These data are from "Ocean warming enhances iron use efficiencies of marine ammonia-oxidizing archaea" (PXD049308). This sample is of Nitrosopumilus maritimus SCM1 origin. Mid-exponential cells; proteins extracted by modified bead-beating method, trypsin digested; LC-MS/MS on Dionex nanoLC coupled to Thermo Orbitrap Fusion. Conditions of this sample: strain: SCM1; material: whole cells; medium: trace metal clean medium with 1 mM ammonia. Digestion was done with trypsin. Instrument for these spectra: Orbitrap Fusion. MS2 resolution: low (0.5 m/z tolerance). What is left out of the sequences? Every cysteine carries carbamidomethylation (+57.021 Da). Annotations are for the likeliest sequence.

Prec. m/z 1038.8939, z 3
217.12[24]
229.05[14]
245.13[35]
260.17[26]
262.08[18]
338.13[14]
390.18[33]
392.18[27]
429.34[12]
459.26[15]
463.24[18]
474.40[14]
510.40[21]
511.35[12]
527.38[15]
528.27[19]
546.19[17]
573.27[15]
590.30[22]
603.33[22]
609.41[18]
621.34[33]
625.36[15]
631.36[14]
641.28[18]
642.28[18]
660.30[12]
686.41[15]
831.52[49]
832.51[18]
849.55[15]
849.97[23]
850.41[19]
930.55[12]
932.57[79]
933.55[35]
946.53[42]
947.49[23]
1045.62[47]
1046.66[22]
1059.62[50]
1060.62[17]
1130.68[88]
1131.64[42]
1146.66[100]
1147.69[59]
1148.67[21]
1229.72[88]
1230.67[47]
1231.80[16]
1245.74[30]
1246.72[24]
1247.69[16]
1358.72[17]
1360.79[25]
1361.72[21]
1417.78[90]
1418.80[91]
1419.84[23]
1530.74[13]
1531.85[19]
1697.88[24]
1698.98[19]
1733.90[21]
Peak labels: 262.08 (y2 +DK), 390.18 (y4 +GA), 590.30 (y6 +TV), 831.52 (y8 +QI), 946.53 (y9 +D), 1059.62 (y10 +I), 1697.88 (y17), 849.55 (y17++), 229.05 (b2 +DL), 392.18 (b3 +Y), 463.24 (b4 +A), 621.34 (b6 +GT), 1417.78 (b14), 573.27 (y6-NH3), 686.41 (y7-NH3), 603.33 (b6-H2O), 245.13 (y2-NH3 or y5++), 1130.68 (y11 or b11), 1229.72 (y12 or b12), 832.51 (y8 13C), 947.49 (y9 13C), 1060.62 (y10 13C), 1698.98 (y17 13C)
Best hit: DLYAGTPVSLIVTSPNGSIVAIDQITVGADK
Match probability: 90%
Modifications: none
Chemical formula: C138H228N34O47
Theoretical neutral mass: 3113.6496 Da
Error: +3.3 ppm
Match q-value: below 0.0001
Protein: PEFG-CTERM sorting domain-containing protein (Nmar_0345, A9A457)
Protein positions: 54-84
Species: Nitrosopumilus maritimus
Measured neutral mass: 3113.660 Da